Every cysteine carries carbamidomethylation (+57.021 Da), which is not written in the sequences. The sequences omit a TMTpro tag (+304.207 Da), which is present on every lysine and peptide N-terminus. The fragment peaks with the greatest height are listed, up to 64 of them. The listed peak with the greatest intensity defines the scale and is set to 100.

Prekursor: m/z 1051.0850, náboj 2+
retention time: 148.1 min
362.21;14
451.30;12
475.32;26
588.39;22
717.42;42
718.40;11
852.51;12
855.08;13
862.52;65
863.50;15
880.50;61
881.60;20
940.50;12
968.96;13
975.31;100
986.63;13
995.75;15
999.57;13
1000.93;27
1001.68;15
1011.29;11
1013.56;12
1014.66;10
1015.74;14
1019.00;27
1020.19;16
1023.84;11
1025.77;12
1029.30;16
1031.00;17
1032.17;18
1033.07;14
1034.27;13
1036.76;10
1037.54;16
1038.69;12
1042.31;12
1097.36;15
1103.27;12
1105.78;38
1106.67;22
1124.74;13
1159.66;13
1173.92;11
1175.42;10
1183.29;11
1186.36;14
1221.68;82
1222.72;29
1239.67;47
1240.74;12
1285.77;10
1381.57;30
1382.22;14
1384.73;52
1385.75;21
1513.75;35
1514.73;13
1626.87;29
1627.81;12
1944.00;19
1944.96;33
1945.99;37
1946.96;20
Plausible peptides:
#1 GIIEYPFDLQSVIFR: 99%
Chemical formula: C94[13C]7H154N20[15N]2O26
Theoretical neutral mass: 2100.1580 Da
Precursor error: -1.2 ppm
Backbone bonds with an ion: 6 of 14
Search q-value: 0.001
Source protein: Guanine nucleotide-binding protein G(q) subunit alpha (GNAQ, P50148)
Residues: 188-202
Protein's organism: Homo sapiens
Observed mass: 2100.155 Da
Peptide ends: one end was not made by the enzyme
Order taken from the database: P6-D8, L9-R15
Peak assignments: 362.21 [b1+] | 475.32 [b2+] | 588.39 [b3+] | 717.42 [b4+] | 718.40 [b4+ iso1] | 852.51 [a5+] | 862.52 [y7+] | 863.50 [y7+ iso1] | 880.50 [b5+] | 881.60 [b5+ iso1] | 1042.31 [prec-H2O++] | 1124.74 [y9+ or b7+] | 1221.68 [y10+] | 1222.72 [y10+ iso1] | 1239.67 [b8+] | 1240.74 [b8+ iso1] | 1384.73 [y11+] | 1385.75 [y11+ iso1] | 1513.75 [y12+] | 1514.73 [y12+ iso1] | 1626.87 [y13+] | 1627.81 [y13+ iso1]

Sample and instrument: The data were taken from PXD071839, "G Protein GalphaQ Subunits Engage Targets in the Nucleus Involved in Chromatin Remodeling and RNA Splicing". Sample source (organism): Homo sapiens. The sample: strain: HEK293A; material: cells; extract: streptavidin pulldown of biotinylated proteins; multiplexed conditions: Galphaq(Q209L)-TurboID, Galphaq(wild type)-TurboID, TurboID-CaaX control. Proteolytic enzyme: trypsin. Peptides were fragmented with CID and the spectra were recorded on Orbitrap Fusion. Expect fragment mass errors of up to 0.5 m/z.